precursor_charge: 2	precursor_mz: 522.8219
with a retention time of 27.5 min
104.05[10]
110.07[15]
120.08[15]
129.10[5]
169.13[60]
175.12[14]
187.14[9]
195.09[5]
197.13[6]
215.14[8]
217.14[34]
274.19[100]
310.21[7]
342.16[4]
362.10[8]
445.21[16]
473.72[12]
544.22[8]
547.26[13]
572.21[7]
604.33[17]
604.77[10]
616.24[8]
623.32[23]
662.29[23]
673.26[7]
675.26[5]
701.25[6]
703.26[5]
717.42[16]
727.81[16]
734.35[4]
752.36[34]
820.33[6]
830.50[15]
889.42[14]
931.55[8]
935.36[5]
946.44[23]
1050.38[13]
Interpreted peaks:
129.10: y(1)-H2O
187.14: a(2)
197.13: b(2)-H2O
215.14: b(2)
310.21: b(3)-H2O
604.33: y(6)
717.42: y(7)
830.50: y(8)
931.55: y(9)
Best candidate: ITLIGSELAK (confidence 90%)
Modified residues: none
Error: +6.3 ppm
Backbone bonds with an ion: 4 of 9
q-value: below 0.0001
Source protein: UPF0179 protein MMP1679 (MMP1679, Q6LWN0)
Protein positions: 4-13
Residues the ladder does not order: G5-K10
Probably co-isolated: LMDDFGHESFDVR, 3+, precursor 523.24. Ions: y(1) 175.12, y(2) 274.19, y(5) 623.32, y(6) 752.36, y(7) 889.42, y(8) 946.44

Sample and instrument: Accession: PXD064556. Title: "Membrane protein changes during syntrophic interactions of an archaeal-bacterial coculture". Species listed for the study: Nitratidesulfovibrio vulgaris str. Hildenborough and Methanococcus maripaludis S2. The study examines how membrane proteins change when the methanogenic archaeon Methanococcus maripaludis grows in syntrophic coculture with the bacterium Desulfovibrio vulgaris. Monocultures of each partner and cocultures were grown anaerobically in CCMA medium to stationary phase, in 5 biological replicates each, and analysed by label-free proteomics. Conditions of this sample: material: whole cells; medium: CCMA medium, anaerobic, 37 °C; time: stationary phase. Digested with trypsin. Peptides were fragmented with HCD and the spectra were recorded on Orbitrap Exploris 480.